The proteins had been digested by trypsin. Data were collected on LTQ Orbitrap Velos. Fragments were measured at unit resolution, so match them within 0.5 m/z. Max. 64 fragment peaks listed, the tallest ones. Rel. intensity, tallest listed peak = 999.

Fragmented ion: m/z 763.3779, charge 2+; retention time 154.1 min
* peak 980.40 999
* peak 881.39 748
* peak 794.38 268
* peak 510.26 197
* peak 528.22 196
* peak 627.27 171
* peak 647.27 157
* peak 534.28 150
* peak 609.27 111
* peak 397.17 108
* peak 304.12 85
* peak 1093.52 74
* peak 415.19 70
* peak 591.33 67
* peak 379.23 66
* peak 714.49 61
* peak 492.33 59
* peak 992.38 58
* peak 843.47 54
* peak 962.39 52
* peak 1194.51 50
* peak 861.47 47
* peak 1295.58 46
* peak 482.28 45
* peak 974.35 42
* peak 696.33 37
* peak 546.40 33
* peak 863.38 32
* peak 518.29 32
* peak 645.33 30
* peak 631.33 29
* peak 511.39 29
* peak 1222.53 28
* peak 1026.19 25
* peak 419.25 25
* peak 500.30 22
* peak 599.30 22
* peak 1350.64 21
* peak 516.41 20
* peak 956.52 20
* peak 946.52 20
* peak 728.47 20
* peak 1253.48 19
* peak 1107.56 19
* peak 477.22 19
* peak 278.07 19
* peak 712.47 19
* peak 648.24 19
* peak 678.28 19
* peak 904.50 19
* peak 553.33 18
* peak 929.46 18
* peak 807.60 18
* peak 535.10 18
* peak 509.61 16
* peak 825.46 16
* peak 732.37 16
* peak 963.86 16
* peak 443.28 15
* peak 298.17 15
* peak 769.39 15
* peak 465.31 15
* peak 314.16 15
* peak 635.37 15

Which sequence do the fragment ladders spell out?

The precursor is at m/z 763.3779, its charge is 2+, and its neutral mass is 1524.741 Da.

Stepping through the y ions from the C-terminus, beginning from water plus a proton (19.018):
y? 419.25: +400.23 = residues not identified by this step
y? 534.28: +115.03 = D
y? 647.27: +112.99 = L/I
y? 794.38: +147.11 = F
y? 881.39: +87.01 = S
y? 980.40: +99.01 = V
y? 1093.52: +113.12 = L/I
y? 1295.58: +202.06 = maybe A + M, or D + S, or T + T; order not shown
Intact peptide (MH+) less the final y ion: 230.17 = maybe D + D, or E + T, or M + V; order not shown

b-ion ladder, read starting at the N-terminus, from a single proton (1.007):
b? 645.33: +644.32 = residues not identified by this step
b? 732.37: +87.04 = S
b? 992.38: +260.01 = maybe E + M, or F + L/I, or L/I + M(+15.99), or P + Y; order not shown
b? 1107.56: +115.18 = D
b? 1222.53: +114.97 = D
Last b ion to MH+ minus water: 285.21 = maybe E + R, or V + W; order not shown

What the steps support is {230.17}{202.06}LVSFLDD{285.21}; they leave the rest open. Any L could be I.

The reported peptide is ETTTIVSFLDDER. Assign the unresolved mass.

- ET: calculated 230.090, observed 230.17
- TT: calculated 202.095, observed 202.06
- ER: calculated 285.144, observed 285.21
Whole peptide: calculated 1524.731 Da, measured 1524.741.

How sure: confident, 99%
Marked peaks: 304.12 y2+ or a3+; 415.19 b4-H2O+; 419.25 y3+; 518.29 a5+; 528.22 b5-H2O+; 534.28 y4+; 535.10 y4+ isotope; 627.27 b6-H2O+; 645.33 b6+; 647.27 y5+; 648.24 y5+ isotope; 732.37 b7+; 794.38 y6+; 861.47 b8-H2O+; 863.38 y7-H2O+; 881.39 y7+; 962.39 y8-H2O+; 980.40 y8+; 992.38 b9+; 1093.52 y9+; 1107.56 b10+; 1222.53 b11+; 1295.58 y11+